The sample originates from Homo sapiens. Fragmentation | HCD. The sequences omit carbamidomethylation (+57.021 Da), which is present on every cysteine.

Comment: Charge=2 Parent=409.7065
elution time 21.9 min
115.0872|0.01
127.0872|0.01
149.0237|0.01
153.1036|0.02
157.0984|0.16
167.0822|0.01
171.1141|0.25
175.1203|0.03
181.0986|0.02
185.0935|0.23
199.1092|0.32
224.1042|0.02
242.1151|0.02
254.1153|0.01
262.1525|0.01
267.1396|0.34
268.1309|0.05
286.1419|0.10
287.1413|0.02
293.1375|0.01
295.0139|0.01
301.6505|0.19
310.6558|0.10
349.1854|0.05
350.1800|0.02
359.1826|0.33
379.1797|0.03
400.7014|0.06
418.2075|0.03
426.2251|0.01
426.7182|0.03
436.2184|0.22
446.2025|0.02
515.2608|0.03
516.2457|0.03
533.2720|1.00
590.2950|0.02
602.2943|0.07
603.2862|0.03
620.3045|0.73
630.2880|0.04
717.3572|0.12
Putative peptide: TPSPSSSR
Est. probability: 0.99
Modified residues: none
Explained intensity: 94%
Cleavages seen: 7 of 7
Organism: Homo sapiens
Neutral mass: 817.398 Da
Order not fixed by the main ion series: none
Fragment assignments:
m/z 175.1203: y1 +R
m/z 262.1525: y2 +S
m/z 349.1854: y3 +S
m/z 436.2184: y4 +S
m/z 533.2720: y5 +P
m/z 267.1396: y5^2
m/z 620.3045: y6 +S
m/z 310.6558: y6^2
m/z 717.3572: y7 +P
m/z 359.1826: y7^2
m/z 199.1092: b2 +TP
m/z 286.1419: b3 +S
m/z 418.2075: y4-18
m/z 515.2608: y5-18
m/z 516.2457: y5-17
m/z 602.2943: y6-18
m/z 301.6505: y6-18^2
m/z 350.1800: y7-18^2
m/z 181.0986: b2-18
m/z 268.1309: b3-18
m/z 171.1141: a2
m/z 400.7014: p-18^2
m/z 157.0984: int PS-28
m/z 167.0822: int PS-18
m/z 185.0935: int PS